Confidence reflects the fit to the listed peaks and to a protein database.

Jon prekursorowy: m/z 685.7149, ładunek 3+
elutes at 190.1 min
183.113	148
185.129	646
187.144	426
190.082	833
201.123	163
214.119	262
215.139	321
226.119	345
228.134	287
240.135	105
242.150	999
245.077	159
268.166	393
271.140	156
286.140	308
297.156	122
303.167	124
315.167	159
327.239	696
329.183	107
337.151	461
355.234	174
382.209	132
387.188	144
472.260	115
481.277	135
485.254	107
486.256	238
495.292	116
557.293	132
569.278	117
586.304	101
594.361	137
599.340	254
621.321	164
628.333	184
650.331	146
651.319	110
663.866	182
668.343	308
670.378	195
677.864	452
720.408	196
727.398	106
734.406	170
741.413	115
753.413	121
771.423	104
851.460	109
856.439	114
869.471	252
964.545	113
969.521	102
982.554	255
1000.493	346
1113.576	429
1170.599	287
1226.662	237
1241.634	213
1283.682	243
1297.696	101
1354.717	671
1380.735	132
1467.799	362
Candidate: IAGIGTVEQIKDEIIATLNG - high
Backbone bonds with an ion: 10 of 19; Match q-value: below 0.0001; Protein match: Adenylate kinase (adk, Q8KD69); Location: 199-218; Taxon: Chlorobaculum tepidum; Observed mass: 2054.123 Da
Fragment annotation: [(185.129, "b2"), (190.082, "y2"), (228.134, "GIG internal"), (242.150, "b3"), (286.140, "y3-NH3"), (303.167, "y3"), (327.239, "a4"), (329.183, "TLN internal"), (355.234, "b4"), (387.188, "y4-NH3"), (486.256, "IKDE internal"), (495.292, "b6-H2O"), (594.361, "b7-H2O"), (677.864, "b13^2"), (734.406, "b14^2"), (741.413, "b8"), (851.460, "b9-H2O"), (869.471, "b9"), (964.545, "b10-H2O"), (982.554, "b10"), (1297.696, "y12-NH3"), (1354.717, "b13"), (1467.799, "b14")]

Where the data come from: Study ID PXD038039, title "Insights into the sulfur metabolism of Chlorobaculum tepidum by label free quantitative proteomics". The sample was prepared from Chlorobaculum tepidum TLS. Sample conditions: material: whole cell lysate; time: 20 hours post incubation. Cleaved with trypsin. For these spectra the fragmentation method was HCD.